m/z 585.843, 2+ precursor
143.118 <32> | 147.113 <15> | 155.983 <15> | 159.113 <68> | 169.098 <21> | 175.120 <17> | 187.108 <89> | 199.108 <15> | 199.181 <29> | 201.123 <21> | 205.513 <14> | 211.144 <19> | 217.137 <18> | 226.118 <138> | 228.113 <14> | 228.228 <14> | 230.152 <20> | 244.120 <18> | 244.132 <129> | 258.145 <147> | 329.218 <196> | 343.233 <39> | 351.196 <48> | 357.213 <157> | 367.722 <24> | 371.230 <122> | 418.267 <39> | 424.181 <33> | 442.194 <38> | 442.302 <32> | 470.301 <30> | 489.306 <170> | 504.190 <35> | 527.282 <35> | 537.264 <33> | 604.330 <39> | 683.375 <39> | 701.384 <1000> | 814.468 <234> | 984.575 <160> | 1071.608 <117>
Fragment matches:
147.113	y1 +K
418.267	y4 +GTL
489.306	y5 +A
604.330	y6 +D
701.384	y7 +P
351.196	y7^2+
814.468	y8 +I
984.575	y10 +GL
1071.608	y11 +S
187.108	b2 +VS
244.132	b3 +G
357.213	b4 +L
470.301	b5 +I
343.233	y3-H2O
683.375	y7-H2O
169.098	b2-H2O
226.118	b3-H2O
159.113	a2
329.218	a4
442.302	a5
211.144	int(IP)
258.145	int(SGL)
371.230	int(SGLI)
442.194	int(PDAGT)
Suggested sequence: VSGLIPDAGTLK
Confidence: 99%
Close rivals: nothing close
Modified residues: none | Elemental formula: C52H91N13O17 | Share of listed intensity explained: 89% | Backbone bonds with an ion: 9 of 11 | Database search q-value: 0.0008 | Specificity: one end was not made by the enzyme

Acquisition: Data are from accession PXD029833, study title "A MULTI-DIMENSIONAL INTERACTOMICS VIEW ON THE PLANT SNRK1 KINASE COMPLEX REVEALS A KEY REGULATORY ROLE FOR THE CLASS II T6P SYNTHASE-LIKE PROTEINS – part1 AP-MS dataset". Sample: Arabidopsis thaliana. Digestion was done with trypsin.